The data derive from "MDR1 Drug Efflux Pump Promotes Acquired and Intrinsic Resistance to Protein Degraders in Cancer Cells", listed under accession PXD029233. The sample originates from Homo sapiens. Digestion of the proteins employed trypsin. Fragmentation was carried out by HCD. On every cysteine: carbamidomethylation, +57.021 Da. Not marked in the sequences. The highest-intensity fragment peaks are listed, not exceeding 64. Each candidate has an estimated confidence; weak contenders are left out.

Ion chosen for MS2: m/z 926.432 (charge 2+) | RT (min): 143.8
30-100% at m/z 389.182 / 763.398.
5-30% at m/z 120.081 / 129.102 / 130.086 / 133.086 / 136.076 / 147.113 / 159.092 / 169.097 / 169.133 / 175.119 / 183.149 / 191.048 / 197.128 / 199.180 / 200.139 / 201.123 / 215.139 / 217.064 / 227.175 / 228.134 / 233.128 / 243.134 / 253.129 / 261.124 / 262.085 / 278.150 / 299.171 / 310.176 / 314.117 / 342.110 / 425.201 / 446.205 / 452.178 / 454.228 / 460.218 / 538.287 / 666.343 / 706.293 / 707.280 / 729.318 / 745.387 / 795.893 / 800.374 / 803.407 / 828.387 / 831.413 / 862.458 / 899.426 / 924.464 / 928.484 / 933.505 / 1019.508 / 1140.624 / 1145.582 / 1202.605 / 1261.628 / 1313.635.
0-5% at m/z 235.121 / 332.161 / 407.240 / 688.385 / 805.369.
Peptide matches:
  (+43.01)-M(+15.99)APYQGPDAVPGALDYK 90%
Formula: C82H122N20O27S; Calculated monoisotopic mass: 1850.8509 Da; Measured neutral mass: 1850.849 Da; Order not shown by the fragments: P3-Q5, P7-D8, A9-V10, G12-A13
Labelled peaks:
147.11 → y1
310.18 → y2
425.20 → y3
538.29 → y4
666.34 → y6
763.40 → y7
933.51 → y9
1145.58 → y11
1202.61 → y12
795.89 → y15²⁺
831.41 → y16²⁺
191.05 → b1
262.09 → b2
707.28 → b6
129.10 → y1-H2O
130.09 → y1-NH3
745.39 → y7-H2O
1313.64 → y13-NH3
169.10 → int(AP)
169.13 → int(VP-CO)
197.13 → int(VP)
233.13 → int(PY-CO)
261.12 → int(PY)
332.16 → int(APY)
389.18 → int(PYQ)
446.21 → int(PYQG)
454.23 → int(PGALD)
460.22 → int(APYQ)
136.08 → Y immonium